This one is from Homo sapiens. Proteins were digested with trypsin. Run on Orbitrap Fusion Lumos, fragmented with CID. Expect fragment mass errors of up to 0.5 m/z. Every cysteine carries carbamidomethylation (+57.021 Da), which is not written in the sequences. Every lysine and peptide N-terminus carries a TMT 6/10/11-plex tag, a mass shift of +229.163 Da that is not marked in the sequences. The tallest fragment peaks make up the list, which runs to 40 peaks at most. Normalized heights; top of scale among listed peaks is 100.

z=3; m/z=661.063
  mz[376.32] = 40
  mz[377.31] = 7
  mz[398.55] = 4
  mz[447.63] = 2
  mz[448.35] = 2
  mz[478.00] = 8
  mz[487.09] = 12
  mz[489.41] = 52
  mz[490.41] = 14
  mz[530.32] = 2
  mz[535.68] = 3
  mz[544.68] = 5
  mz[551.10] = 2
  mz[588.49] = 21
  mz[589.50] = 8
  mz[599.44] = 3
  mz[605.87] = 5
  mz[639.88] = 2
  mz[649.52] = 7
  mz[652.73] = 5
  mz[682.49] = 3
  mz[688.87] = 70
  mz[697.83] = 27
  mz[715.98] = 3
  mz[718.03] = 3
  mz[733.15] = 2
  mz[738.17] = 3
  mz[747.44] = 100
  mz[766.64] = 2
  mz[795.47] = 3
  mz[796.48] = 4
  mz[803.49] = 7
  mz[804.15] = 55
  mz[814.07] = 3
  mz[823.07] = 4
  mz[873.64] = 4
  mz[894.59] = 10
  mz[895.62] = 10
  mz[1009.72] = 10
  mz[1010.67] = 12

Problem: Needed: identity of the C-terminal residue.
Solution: Lysine (K).

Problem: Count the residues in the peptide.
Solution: 14 residues long.

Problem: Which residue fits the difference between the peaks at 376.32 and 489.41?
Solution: Difference 113.09, in line with leucine or isoleucine (L/I) (residue mass 113.08).

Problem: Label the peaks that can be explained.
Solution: 376.32 (y(1)+); 489.41 (y(2)+); 588.49 (y(3)+); 487.09 (y(7)++); 682.49 (b(4)+); 795.47 (b(5)+); 894.59 (b(6)+); 1009.72 (b(7)+); 803.49 (b(13)++); 478.00 (y(7)-H2O++); 688.87 (b(11)-H2O++); 697.83 (b(11)++ or y(11)-H2O++); 377.31 (y(1)+ isotope); 490.41 (y(2)+ isotope); 589.50 (y(3)+ isotope)

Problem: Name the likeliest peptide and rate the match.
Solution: PQNLLVDPDTAVLK, probability 99%

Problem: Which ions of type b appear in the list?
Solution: b4, b5, b6, b7 and b13.

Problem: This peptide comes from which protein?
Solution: Glycogen synthase kinase-3 alpha (GSK3A, P49840), residues 247 to 260.